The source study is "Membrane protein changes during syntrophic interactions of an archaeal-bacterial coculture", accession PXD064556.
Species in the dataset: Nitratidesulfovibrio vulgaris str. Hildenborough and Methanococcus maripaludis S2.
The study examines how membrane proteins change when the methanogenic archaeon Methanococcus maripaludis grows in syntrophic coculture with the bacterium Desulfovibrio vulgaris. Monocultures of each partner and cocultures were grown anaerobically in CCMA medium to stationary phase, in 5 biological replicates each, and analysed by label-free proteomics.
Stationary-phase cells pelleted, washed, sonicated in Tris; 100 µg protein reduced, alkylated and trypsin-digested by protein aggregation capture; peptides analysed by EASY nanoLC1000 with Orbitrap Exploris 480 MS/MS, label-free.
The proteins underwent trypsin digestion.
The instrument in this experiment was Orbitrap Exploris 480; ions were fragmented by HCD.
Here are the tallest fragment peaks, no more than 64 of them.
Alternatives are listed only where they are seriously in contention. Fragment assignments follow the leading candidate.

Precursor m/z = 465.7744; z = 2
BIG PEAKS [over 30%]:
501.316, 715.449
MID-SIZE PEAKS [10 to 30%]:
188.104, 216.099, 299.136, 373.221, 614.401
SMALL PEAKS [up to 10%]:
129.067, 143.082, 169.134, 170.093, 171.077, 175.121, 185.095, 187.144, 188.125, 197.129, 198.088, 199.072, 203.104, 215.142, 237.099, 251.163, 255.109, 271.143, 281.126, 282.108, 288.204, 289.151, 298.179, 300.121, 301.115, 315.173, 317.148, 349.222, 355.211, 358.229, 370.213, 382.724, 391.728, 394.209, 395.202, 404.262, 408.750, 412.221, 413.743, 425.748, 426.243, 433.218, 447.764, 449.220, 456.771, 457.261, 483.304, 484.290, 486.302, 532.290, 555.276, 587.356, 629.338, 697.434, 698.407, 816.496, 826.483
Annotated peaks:
internal TI-28: 187.144
a2: 188.104
internal TI-18: 197.129
b2-18: 198.088
b2-17: 199.072
internal TT: 203.104
internal TI: 215.142
b2: 216.099
y4^2+: 251.163
a3: 289.151
b3-18: 299.136
b3-17: 300.121
b3: 317.148
y6-18^2+: 349.222
internal PTR: 355.211
y6^2+: 358.229
y3: 404.262
y7^2+: 408.750
b4-18: 412.221
parent-18^2+: 456.771
parent-17^2+: 457.261
y4-18: 483.304
y4-17: 484.290
y4: 501.316
y5: 614.401
y6-18: 697.434
y6: 715.449
y7: 816.496
Assignment: NTTIPTRK
Estimated confidence: 99%
Other possibilities: none found
Calculated monoisotopic mass: 929.5294 Da
Precursor mass error: +5.2 ppm
Matched intensity: 74%
Bond coverage: 5 of 7
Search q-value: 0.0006
Protein: Chaperone protein DnaK (dnaK, Q72DW8)
Protein positions: 410-417
Species: Nitratidesulfovibrio vulgaris
Measured neutral mass: 929.534 Da
Probably mixed in: AGGDPVGNSR, 2+, precursor 465.23. Ions: b2 129.067, y1 175.121, b4 301.115, y4 433.218, y5 532.290, y6 629.338